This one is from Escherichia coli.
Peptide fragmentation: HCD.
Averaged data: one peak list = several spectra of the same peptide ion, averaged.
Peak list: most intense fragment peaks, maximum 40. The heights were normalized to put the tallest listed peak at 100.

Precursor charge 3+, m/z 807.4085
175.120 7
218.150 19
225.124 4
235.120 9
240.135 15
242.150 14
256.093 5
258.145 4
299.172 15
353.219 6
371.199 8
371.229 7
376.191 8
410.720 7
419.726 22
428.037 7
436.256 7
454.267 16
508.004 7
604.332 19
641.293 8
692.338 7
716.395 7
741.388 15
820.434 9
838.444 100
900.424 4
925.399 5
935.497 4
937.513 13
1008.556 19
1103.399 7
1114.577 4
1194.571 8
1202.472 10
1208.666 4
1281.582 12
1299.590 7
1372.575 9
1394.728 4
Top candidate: EKLT(+79.97)PTYLGESIAVPHGTVEAK
Estimated confidence: leaning, 65%
Lower-ranked matches: EKLTPTY(+79.97)LGESIAVPHGTVEAK (doubtful, 20%); EKLTPT(+79.97)YLGESIAVPHGTVEAK (doubtful, 15%)
These differ only in where the modification sits.
Species: Escherichia coli
Annotation (best match): 218.150 y2; 604.332 y6; 741.388 y7; 371.199 y7^2+; 838.444 y8; 419.726 y8^2+; 937.513 y9; 1008.556 y10; 1208.666 y12; 1394.728 y14; 258.145 b2; 371.229 b3; 1299.590 b11; 820.434 y8-H2O; 410.720 y8-H2O^2+; 240.135 b2-H2O; 353.219 b3-H2O; 454.267 b4-H3PO4; 1114.577 b10-H3PO4; 1281.582 b11-H2O; 641.293 b11-H2O^2+; 235.120 int. PH